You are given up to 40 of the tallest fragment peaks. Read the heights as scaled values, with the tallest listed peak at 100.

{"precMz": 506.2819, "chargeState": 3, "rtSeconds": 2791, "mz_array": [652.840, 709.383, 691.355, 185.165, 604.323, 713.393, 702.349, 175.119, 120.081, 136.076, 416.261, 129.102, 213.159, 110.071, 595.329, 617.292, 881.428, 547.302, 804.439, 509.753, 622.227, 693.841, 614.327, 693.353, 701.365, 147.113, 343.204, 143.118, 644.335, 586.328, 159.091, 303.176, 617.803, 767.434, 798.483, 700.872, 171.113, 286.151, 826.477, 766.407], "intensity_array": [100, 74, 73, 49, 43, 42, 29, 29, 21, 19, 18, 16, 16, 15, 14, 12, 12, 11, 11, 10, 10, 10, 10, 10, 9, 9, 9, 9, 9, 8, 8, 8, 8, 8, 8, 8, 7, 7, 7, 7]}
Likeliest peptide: VLDRTQISGMIQR
P(correct): 0.99
Formula: C63H113N21O20S
Monoisotopic mass: 1515.8191 Da
Precursor mass error: +3.1 ppm
Bond coverage: 10 of 12
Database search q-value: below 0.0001
Source protein: 26S proteasome non-ATPase regulatory subunit 13 (A0A7M7QNS7)
Measured neutral mass: 1515.824 Da
Order not fixed by the main ion series: R4-Q6
Peak identities: 175.119 y1 | 185.165 a2 | 213.159 b2 | 286.151 y2-NH3 | 303.176 y2 | 416.261 y3 | 547.302 y4 | 595.329 y10++ | 604.323 y5 | 652.840 y11++ | 691.355 y6 | 700.872 y12-NH3++ | 709.383 y12++ | 713.393 b6 | 798.483 a7 | 804.439 y7 | 826.477 b7

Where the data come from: The origin of the sample is Nasonia vitripennis. enzyme=trypsin. The spectra were recorded on Q Exactive HF.